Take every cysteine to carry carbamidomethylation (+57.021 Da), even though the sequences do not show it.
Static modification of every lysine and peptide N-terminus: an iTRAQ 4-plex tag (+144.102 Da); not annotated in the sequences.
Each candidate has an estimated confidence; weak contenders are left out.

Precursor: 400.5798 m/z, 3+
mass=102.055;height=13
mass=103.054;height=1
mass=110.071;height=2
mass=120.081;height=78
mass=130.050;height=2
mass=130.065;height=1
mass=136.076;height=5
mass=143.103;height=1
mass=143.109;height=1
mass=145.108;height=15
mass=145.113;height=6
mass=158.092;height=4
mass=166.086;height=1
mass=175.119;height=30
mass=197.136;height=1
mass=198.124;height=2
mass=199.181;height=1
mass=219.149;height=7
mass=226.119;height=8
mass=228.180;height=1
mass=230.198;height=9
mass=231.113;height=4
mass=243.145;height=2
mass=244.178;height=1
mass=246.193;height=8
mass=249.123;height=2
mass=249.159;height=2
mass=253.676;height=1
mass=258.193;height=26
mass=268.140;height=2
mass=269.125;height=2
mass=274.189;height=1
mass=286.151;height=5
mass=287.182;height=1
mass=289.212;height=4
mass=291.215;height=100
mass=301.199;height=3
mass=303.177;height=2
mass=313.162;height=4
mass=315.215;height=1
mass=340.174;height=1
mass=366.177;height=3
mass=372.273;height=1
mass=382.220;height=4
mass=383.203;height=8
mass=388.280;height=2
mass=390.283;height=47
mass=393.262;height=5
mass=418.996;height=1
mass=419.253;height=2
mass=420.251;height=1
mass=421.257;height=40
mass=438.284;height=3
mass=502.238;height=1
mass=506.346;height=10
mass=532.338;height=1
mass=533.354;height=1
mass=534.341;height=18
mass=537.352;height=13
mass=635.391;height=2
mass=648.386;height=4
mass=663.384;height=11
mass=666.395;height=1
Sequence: LYIEFVK (0.99)
Molecular formula: C54[13C]6H94N10[15N]2O13; Calculated monoisotopic mass: 1198.7205 Da; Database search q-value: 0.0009
Fragment ions: 291.215 y1, 390.283 y2, 537.352 y3, 666.395 y4, 258.193 b1, 421.257 b2, 534.341 b3, 663.384 b4, 274.189 y1-NH3, 372.273 y2-H2O, 648.386 y4-H2O, 230.198 a1, 393.262 a2, 506.346 a3, 635.391 a4, 102.055 Imm-E, 120.081 Imm-F, 136.076 Imm-Y, 145.108 intact tag

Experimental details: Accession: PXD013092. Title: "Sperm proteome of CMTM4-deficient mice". Origin (species): Mus musculus. Conditions of this sample: material: sperm; itraq mix: Cmtm4 knockout and wild type. Proteolytic enzyme: trypsin. The peptides were measured on Q Exactive.